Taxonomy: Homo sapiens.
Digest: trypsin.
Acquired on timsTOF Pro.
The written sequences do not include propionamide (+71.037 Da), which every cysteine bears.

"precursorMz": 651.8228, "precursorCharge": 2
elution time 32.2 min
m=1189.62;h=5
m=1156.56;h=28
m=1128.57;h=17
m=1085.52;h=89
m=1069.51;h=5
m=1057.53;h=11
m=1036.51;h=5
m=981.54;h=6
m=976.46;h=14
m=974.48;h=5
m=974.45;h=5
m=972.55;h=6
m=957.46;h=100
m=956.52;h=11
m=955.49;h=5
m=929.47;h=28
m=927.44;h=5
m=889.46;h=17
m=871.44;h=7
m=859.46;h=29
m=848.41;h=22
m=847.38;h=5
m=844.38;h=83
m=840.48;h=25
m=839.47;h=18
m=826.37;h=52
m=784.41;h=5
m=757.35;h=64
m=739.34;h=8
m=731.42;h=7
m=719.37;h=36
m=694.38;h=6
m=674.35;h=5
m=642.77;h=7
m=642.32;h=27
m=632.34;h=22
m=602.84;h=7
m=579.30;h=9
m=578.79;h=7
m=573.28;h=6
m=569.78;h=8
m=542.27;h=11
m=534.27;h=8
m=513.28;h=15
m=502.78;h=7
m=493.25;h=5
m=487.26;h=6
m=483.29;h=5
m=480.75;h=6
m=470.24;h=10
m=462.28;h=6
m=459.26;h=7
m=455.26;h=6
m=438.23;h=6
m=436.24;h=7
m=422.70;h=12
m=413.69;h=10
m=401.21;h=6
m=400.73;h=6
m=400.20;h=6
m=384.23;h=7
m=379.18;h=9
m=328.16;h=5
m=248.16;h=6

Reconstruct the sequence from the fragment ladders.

The precursor sits at m/z 651.8228 with charge 2+, so the neutral mass is 1301.631 Da.

b series | from N-terminus | start H+ (1.007):
b ion 400.20: +399.19 = an unassigned stretch
b ion 513.28: +113.08 = L/I
b ion 642.32: +129.04 = E
b ion 757.35: +115.03 = D
b ion 844.38: +87.03 = S
b ion 957.46: +113.08 = L/I
b ion 1085.52: +128.06 = Q
b ion 1156.56: +71.04 = A
From the last b ion to the whole peptide (MH+ - H2O): 128.07 = Q

Reading, N- to C-terminus: (399.19 Da)LEDSLQAQ (unresolved stretches are given as masses). I and L are not distinguished.

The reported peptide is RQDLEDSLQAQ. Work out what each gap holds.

399.19 Da is RQD, whose residues add up to 399.187.
Calculated mass 1301.621 Da; observed 1301.631 Da.

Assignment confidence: 0.99
Fragment annotation: {"y3-H2O": 328.16, "b6(2+)": 379.18, "b3": 400.20, "b7-H2O(2+)": 413.69, "b7(2+)": 422.70, "y4": 459.26, "b4": 513.28, "b9-H2O(2+)": 534.27, "b10-H2O(2+)": 569.78, "b10(2+)": 578.79, "b5": 642.32, "b6-H2O": 739.34, "b6": 757.35, "b7-H2O": 826.37, "b7": 844.38, "a8": 929.47, "b8": 957.46, "a9": 1057.53, "b9": 1085.52, "a10": 1128.57, "b10": 1156.56}